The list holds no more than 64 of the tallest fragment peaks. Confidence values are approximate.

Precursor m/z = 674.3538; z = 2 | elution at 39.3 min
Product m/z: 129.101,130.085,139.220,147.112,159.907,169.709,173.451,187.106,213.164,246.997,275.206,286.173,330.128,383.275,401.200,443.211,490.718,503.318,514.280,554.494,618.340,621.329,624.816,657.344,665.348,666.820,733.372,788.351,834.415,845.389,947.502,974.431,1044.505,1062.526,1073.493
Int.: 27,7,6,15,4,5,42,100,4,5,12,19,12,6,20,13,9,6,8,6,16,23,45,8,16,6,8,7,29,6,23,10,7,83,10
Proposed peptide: VK[+58.0055]DLTDDEVKK [75%]
Marked peaks: {"129.101": "y1-H2O", "130.085": "y1-NH3", "147.112": "y1", "275.206": "y2", "286.173": "b2", "401.200": "b3", "503.318": "y4", "514.280": "b4", "618.340": "y5", "624.816": "y10(2+)", "665.348": "prec-H2O(2+)", "733.372": "y6", "834.415": "y7", "845.389": "b7", "947.502": "y8", "974.431": "b8", "1044.505": "y9-H2O", "1062.526": "y9", "1073.493": "b9"}

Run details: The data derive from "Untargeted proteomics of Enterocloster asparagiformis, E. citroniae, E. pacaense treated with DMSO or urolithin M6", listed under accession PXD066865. Digestion protease: trypsin. Spectra from Orbitrap Fusion.